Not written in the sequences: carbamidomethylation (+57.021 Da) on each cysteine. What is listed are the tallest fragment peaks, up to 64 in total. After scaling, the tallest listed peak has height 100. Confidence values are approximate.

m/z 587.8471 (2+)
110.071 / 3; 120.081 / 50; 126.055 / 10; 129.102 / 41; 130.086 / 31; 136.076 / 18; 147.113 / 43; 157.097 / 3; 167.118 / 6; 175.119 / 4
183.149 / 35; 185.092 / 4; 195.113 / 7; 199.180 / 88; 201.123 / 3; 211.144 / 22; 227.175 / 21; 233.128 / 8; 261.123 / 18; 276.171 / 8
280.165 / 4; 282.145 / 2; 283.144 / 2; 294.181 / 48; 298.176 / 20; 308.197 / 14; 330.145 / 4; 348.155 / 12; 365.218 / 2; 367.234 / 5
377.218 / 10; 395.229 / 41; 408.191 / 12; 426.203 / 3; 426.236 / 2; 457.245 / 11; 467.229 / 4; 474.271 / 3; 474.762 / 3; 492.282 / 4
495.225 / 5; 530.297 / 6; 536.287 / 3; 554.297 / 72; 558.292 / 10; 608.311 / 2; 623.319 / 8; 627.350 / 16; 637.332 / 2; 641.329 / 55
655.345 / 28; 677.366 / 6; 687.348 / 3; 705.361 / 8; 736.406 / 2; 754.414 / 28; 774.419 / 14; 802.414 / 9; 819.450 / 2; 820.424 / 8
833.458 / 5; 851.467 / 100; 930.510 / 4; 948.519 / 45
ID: ILPPLSPYFK
Confidence: near certain
Chemical formula: C60H91N11O13
Calculated monoisotopic mass: 1173.6798 Da
Precursor mass error: -0.1 ppm
Explained intensity: 89%
Bonds covered: 8 of 9
Source protein: NADH dehydrogenase [ubiquinone] 1 alpha subcomplex subunit 3 (NDUFA3, O95167)
Protein's organism: Homo sapiens
Observed mass: 1173.680 Da
Stretches of unproven order: none
Ion assignments: y1 at 147.11, y2 at 294.18, y3 at 457.25, y4 at 554.30, y5 at 641.33, y6 at 754.41, y7 at 851.47, y7^2 at 426.24, y8 at 948.52, y8^2 at 474.76, b2 at 227.18, y1-H2O at 129.10, y1-NH3 at 130.09, y2-H2O at 276.17, y4-H2O at 536.29, y5-H2O at 623.32, y6-H2O at 736.41, y7-H2O at 833.46, y8-H2O at 930.51, a2 at 199.18, int(SP-CO) at 157.10, int(PP-CO) at 167.12, int(LP-CO) at 183.15, int(SP) at 185.09, int(PP) at 195.11, int(LS) at 201.12, int(LP) at 211.14, int(PY-CO) at 233.13, int(PY) at 261.12, int(PLS-H2O) at 280.17, int(PLS) at 298.18, int(LPP) at 308.20, int(SPY-H2O) at 330.15, int(SPY) at 348.16, int(PPLS) at 395.23, int(PYF) at 408.19, int(PPLSP) at 492.28, int(SPYF) at 495.23, int(PLSPY) at 558.29, int(PPLSPY) at 655.35, int(PLSPYF) at 705.36, imm. F at 120.08, imm. Y at 136.08

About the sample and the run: The origin of the sample is Homo sapiens. Experimental condition: clinical group: histologically normal; time: adult; material: monocytes; extract: basic reversed-phase peptide fractionation; method: basic reversed-phase fractionation, LTQ Orbitrap Velos; fraction: 04. Peptides were fragmented with HCD.